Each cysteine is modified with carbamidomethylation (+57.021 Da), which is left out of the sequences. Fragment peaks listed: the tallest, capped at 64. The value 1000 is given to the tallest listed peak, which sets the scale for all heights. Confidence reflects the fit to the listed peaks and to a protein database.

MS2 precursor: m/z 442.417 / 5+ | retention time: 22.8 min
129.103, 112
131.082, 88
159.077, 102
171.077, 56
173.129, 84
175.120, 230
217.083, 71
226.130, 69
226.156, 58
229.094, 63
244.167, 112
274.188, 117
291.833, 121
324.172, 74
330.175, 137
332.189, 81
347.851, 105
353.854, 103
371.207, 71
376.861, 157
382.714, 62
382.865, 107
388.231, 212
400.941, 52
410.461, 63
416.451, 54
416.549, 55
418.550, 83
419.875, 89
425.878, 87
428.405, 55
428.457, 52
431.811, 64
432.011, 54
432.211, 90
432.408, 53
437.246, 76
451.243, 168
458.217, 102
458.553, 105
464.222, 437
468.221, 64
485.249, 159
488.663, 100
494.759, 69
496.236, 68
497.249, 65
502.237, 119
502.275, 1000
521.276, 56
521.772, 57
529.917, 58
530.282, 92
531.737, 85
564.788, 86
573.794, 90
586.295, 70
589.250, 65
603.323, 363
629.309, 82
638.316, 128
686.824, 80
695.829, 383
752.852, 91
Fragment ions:
ion	m/z
y1	175.120
y2	274.188
y3	388.231
y4	502.275
y5	603.323
b6++	332.189
b7++	382.714
b8++	451.243
b9++	494.759
b9+++	330.175
b10++	530.282
b10+++	353.854
b11++	573.794
b11+++	382.865
b12++	638.316
b12+++	425.878
b13++	695.829
b13+++	464.222
b14++	752.852
b14+++	502.237
y3-NH3	371.207
y4-NH3	485.249
y5-NH3	586.295
y8-H2O++	458.217
b10-H2O++	521.276
b11-H2O++	564.788
b12-H2O++	629.309
b13-H2O++	686.824
internal SA-CO	131.082
internal SA	159.077
internal SE	217.083
internal KP	226.156
internal NN	229.094
Potential peptides:
1) RKPGSHTHSASEDNTTNNVR - almost certain, 99%
Elemental formula: C87H142N34O34
Calculated monoisotopic mass: 2207.0428 Da
Explained intensity: 68%
Cleavages seen: 14 of 19
Precursor neutral mass: 2207.049 Da

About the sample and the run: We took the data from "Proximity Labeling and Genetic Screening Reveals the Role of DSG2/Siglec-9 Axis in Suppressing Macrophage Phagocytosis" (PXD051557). The sample analysed here came from Homo sapiens. Recorded for this sample: strain: A375 melanoma cell line; material: cells; extract: streptavidin enrichment of biotinylated proteins. Cleavage enzyme: trypsin. How were the spectra acquired? On Q Exactive, using HCD.